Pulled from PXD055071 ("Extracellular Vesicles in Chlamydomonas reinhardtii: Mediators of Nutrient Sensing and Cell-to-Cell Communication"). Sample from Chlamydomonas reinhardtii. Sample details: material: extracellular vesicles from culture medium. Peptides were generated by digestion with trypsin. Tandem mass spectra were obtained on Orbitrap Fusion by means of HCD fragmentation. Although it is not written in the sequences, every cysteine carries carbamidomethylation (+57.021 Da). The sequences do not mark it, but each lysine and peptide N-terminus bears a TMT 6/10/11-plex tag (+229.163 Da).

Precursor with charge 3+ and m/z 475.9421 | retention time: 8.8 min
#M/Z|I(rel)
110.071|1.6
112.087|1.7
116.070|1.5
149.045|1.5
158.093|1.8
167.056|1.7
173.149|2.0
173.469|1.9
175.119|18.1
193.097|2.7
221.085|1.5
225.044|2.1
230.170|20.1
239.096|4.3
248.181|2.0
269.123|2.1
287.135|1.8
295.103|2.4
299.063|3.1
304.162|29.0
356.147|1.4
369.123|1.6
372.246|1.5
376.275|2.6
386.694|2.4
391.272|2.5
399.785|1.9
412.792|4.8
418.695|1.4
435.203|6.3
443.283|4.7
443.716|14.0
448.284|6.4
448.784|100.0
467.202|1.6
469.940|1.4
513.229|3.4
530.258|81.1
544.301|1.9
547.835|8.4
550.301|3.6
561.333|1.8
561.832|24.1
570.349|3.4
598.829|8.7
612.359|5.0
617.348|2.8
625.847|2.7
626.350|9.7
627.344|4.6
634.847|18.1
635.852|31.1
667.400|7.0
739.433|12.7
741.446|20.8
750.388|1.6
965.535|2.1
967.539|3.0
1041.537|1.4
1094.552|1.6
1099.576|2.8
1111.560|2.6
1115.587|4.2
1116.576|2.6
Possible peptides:
1. PPKDPEER - confident
PTMs: only the fixed ones
Calculated mass: 1424.8029 Da
Error: +1.1 ppm
Cleavages seen: 5 of 7
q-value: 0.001
Taxon: Chlamydomonas reinhardtii
Peak annotations: y1 175.119 | y2 304.162 | y4 530.258 | y7^2 550.301 | b3^2 391.272 | b4^2 448.784 | b6^2 561.832 | b7^2 626.350 | y1-NH3 158.093 | y2-NH3 287.135 | y4-NH3 513.229 | b7-H2O^2 617.348 | prec-H2O^3 469.940 | internal PEE 356.147 | internal PKD 570.349 | internal PKDP 667.400 | imm R-NH3 112.087 | intact tag 230.170